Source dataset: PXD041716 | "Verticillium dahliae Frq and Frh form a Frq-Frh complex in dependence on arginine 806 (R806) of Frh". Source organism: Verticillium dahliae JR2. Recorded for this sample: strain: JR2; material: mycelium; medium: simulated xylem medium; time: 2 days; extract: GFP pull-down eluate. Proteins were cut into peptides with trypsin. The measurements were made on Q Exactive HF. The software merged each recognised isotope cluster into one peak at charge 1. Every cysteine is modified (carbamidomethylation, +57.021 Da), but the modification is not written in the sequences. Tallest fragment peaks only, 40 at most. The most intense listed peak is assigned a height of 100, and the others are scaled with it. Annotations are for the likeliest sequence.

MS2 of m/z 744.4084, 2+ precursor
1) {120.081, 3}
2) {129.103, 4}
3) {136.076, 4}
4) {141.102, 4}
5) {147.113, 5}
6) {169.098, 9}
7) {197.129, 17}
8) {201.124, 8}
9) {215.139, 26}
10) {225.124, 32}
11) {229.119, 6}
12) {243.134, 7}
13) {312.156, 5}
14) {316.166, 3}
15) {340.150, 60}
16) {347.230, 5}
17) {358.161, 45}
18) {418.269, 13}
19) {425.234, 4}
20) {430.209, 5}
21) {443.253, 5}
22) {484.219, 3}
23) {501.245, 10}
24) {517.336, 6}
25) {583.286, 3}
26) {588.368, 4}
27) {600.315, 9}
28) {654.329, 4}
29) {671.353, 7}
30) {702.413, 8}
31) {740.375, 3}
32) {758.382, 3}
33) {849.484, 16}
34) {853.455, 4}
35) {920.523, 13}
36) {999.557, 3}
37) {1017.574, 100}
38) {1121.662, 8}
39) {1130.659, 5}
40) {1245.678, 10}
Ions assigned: 147.113 = y1 +K | 347.230 = y3 +SL | 418.269 = y4 +A | 517.336 = y5 +V | 588.368 = y6 +A | 702.413 = y7 +N | 849.484 = y8 +F | 920.523 = y9 +A | 1017.574 = y10 +P | 1130.659 = y11 +L | 1245.678 = y12 +D | 243.134 = b2 +EL | 358.161 = b3 +D | 129.103 = y1-18 | 999.557 = y10-18 | 225.124 = b2-18 | 340.150 = b3-18 | 215.139 = a2 | 141.102 = internal PA-28 | 169.098 = internal PA | 201.124 = internal SL | 229.119 = internal LD | 316.166 = internal PAF | 430.209 = internal PAFN | 501.245 = internal PAFNA | 600.315 = internal PAFNAV | 120.081 = immonium F
Peptide call: ELDLPAFNAVASLK 99%
Modifications: none; Elemental formula: C68H110N16O21; Calculated monoisotopic mass: 1486.8031 Da; Cleavages seen: 11 of 13; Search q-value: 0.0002; Measured neutral mass: 1486.802 Da; Order not shown by the fragments: E1-L2, S12-L13